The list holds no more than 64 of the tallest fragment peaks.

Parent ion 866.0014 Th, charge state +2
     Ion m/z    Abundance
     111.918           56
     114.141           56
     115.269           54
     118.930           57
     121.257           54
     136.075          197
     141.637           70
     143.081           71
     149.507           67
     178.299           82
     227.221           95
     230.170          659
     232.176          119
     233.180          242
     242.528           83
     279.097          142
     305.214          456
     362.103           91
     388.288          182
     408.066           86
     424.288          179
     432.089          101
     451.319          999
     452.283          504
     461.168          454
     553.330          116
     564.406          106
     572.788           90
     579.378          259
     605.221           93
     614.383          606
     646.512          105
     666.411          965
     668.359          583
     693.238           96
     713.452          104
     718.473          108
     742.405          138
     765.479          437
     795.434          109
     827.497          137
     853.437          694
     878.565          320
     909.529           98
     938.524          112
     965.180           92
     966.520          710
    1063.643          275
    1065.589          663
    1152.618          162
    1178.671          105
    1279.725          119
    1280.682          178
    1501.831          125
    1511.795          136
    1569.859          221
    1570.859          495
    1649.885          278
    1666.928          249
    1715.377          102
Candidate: (tmtpro)-FTDGQLVSQK(tmtpro), 0.99
Formula: C65[13C]14H129N15[15N]4O23 | Theoretical neutral mass: 1729.9860 Da | Error: +1.3 ppm | Explained intensity: 55% | Bonds covered: 8 of 9 | Taxon: Mus musculus | Order not fixed by the main ion series: G4-Q5
Fragment ions:
cleaved tag	305.21
a1	424.29
y1	451.32
b1	452.28
b2	553.33
y2	579.38
y3	666.41
b3	668.36
y4	765.48
b5	853.44
y5	878.57
a6	938.52
b6	966.52
y7	1063.64
b7	1065.59
b8	1152.62
y8	1178.67
y9	1279.73
b9	1280.68

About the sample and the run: The sample originates from Mus musculus. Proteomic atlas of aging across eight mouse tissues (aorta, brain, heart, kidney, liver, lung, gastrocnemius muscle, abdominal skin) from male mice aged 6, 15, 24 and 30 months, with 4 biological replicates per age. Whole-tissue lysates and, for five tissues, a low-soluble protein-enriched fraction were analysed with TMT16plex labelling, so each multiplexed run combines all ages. The sample: strain: C57BL/6J; genotype: wild type; mixed in run: ages 6, 15, 24 and 30 months. The digesting enzyme was trypsin. Which instrument? Orbitrap Fusion Lumos.